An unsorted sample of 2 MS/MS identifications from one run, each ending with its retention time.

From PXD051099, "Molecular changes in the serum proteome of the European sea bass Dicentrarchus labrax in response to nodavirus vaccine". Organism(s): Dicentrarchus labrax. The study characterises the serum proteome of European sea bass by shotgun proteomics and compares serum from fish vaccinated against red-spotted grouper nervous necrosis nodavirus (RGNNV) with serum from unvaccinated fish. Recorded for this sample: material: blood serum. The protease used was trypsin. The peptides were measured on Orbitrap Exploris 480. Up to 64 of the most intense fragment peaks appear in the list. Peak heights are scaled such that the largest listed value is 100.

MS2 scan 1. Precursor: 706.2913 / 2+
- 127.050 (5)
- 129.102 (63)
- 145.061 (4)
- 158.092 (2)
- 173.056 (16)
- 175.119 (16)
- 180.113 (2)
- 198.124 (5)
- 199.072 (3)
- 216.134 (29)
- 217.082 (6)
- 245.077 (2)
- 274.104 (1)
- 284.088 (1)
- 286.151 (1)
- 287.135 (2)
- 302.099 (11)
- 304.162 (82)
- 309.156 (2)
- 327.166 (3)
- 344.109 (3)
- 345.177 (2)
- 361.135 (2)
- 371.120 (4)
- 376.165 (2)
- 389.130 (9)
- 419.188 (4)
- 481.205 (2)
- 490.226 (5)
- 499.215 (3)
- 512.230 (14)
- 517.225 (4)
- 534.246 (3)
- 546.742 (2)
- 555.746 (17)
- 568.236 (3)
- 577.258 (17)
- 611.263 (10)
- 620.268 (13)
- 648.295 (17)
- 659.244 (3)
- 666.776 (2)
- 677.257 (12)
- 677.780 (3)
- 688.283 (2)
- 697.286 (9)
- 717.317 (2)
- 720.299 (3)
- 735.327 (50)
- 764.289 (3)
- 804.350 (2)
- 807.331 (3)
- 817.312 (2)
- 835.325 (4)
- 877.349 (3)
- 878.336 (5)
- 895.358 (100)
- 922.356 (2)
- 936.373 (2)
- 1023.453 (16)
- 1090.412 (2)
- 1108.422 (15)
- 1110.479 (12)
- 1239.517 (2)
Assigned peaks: 175.119 [y1 +R], 304.162 [y2 +E], 419.188 [y3 +D], 490.226 [y4 +A], 577.258 [y5 +S], 648.295 [y6 +A], 735.327 [y7 +S], 895.358 [y8 +C[Carbamidomethyl]], 1023.453 [y9 +K], 512.230 [y9++], 1110.479 [y10 +S], 555.746 [y10++], 1239.517 [y11 +E], 620.268 [y11++], 677.780 [y12++ +D], 173.056 [b2 +GD], 302.099 [b3 +E], 389.130 [b4 +S], 517.225 [b5 +K], 677.257 [b6 +C[Carbamidomethyl]], 764.289 [b7 +S], 835.325 [b8 +A], 922.356 [b9 +S], 1108.422 [b11 +AD], 158.092 [y1-NH3], 286.151 [y2-H2O], 287.135 [y2-NH3], 717.317 [y7-H2O], 877.349 [y8-H2O], 878.336 [y8-NH3], 546.742 [y10-H2O++], 611.263 [y11-H2O++], 284.088 [b3-H2O], 371.120 [b4-H2O], 499.215 [b5-H2O], 659.244 [b6-H2O], 817.312 [b8-H2O], 1090.412 [b11-H2O], 145.061 [a2], 274.104 [a3], 361.135 [a4], 807.331 [a8], 697.286 [precursor-H2O++], 198.124 [internal SK-H2O], 199.072 [internal ES-H2O], 216.134 [internal SK], 217.082 [internal ES], 245.077 [internal DE], 327.166 [internal ESK-H2O], 345.177 [internal ESK], 376.165 [internal SKC[Carbamidomethyl]]
Possible sequences: {"GDESKC[Carbamidomethyl]SASADER": 0.99}
Eluted at 14.0 min

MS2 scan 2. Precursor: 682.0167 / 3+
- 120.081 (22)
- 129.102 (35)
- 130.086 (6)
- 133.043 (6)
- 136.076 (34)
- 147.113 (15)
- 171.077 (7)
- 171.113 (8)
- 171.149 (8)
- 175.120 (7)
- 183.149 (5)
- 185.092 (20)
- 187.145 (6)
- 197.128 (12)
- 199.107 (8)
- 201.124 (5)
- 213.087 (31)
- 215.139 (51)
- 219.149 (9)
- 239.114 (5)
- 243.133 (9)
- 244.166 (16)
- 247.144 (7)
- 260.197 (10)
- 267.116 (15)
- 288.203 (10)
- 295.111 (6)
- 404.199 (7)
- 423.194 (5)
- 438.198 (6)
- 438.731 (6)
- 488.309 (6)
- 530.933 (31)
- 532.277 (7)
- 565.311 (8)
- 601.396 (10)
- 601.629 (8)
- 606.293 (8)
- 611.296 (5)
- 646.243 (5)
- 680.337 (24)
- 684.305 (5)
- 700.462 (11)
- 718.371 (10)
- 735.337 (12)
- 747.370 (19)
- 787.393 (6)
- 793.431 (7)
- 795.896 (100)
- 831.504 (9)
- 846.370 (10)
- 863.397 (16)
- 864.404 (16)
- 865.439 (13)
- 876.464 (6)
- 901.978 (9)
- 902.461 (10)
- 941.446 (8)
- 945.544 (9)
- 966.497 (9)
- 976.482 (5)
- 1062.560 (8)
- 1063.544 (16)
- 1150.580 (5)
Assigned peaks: 175.120 [y1 +R], 288.203 [y2 +L], 718.371 [y6], 865.439 [y7 +F], 966.497 [y8 +T], 1063.544 [y9 +P], 532.277 [y9++], 1150.580 [y10 +S], 239.114 [b2 +HT], 565.311 [b5 +LNV], 680.337 [b6 +D], 793.431 [b7 +I], 876.464 [b8-H2O], 438.731 [b8-H2O++], 120.081 [imm(F)]
Possible sequences: {"HTLNVDITSPTFTDVN[Deamidated]LR": 0.90}
Eluted at 72.5 min